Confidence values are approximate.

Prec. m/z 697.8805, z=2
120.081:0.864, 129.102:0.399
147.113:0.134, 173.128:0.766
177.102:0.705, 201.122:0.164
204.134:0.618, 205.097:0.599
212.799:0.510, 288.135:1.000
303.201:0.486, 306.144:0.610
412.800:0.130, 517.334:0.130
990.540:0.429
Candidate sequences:
1) GFTVTDSGITIVGK (confidence 0.98)
Calculated mass: 1393.7453 Da
Mass error: +0.8 ppm
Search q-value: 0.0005
Observed mass: 1393.746 Da
Identified fragments:
147.113,y1+
204.134,y2+
303.201,y3+
517.334,y5+
990.540,y10+
205.097,b2+
306.144,b3+
129.102,y1-H2O+
288.135,b3-H2O+
177.102,a2+
173.128,internal-TV-CO
201.122,internal-TV
120.081,imm F

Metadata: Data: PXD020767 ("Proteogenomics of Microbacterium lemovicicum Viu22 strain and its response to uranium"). Taxonomy: Microbacterium sp. LEw-1055. Proteins were subjected to digestion with trypsin. These spectra were measured on Q Exactive HF.